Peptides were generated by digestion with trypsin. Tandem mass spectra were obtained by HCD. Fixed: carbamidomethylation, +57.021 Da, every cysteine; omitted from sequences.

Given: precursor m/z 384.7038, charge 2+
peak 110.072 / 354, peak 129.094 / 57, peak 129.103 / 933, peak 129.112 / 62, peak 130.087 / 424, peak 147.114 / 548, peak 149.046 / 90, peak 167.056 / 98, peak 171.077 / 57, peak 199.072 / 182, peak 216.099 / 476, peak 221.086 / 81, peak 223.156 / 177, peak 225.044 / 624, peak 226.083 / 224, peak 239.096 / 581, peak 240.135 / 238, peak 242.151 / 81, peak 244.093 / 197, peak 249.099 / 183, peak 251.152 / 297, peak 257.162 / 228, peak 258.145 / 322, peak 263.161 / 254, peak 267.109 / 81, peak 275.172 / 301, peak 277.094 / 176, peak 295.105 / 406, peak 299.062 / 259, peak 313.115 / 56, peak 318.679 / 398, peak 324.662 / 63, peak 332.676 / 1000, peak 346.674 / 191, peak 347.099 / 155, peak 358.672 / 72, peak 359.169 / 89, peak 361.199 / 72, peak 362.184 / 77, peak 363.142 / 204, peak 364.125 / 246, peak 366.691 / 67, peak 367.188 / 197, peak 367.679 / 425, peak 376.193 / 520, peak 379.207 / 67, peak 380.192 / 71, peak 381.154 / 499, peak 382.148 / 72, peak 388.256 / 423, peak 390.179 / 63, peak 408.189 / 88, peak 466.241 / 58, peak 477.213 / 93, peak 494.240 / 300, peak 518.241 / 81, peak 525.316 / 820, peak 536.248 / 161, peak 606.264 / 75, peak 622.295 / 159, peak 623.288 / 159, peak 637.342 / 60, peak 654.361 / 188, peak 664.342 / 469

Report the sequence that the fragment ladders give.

A precursor at m/z 384.7038 with charge 2+ means a neutral mass of 767.393 Da.

y series (read from the C-terminus; start 19.018, water plus a proton):
y1 147.114: +128.096 = K
y2 275.172: +128.058 = Q
y3 388.256: +113.084 = L/I
y4 525.316: +137.060 = H
y5 654.361: +129.045 = E
Subtracting the last y ion from MH+: 114.04 = N

From the N-terminus, the b series, with one proton (1.007) as its origin:
b2 244.093: +243.086 = a gap that may be D + Q, or E + N, or G + W (this step gives no order)
b3 381.154: +137.061 = H
b4 494.240: +113.086 = L/I
b5 622.295: +128.055 = Q
Gap between the last b ion and the whole peptide (MH+, less water): 128.09 = K

The matching peptide is NEHLQK; 767.393 Da is its calculated mass. The masses do not tell L from I, so that choice is not read from the ladders.

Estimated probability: 98%
Fragment assignments: immonium H at 110.072 | y1-18 at 129.103 | y1-17 at 130.087 | y1 at 147.114 | a2 at 216.099 | int(HL-28) at 223.156 | b2-18 at 226.083 | int(LQ) at 242.151 | b2 at 244.093 | int(EH-18) at 249.099 | int(HL) at 251.152 | y2-18 at 257.162 | y2-17 at 258.145 | y4^2+ at 263.161 | int(EH) at 267.109 | y2 at 275.172 | y5-18^2+ at 318.679 | int(EHL-18) at 362.184 | b3-18 at 363.142 | b3-17 at 364.125 | precursor-17^2+ at 376.193 | int(EHL) at 380.192 | b3 at 381.154 | y3 at 388.256 | a4 at 466.241 | b4-17 at 477.213 | b4 at 494.240 | y4 at 525.316 | b5 at 622.295 | y5-17 at 637.342 | y5 at 654.361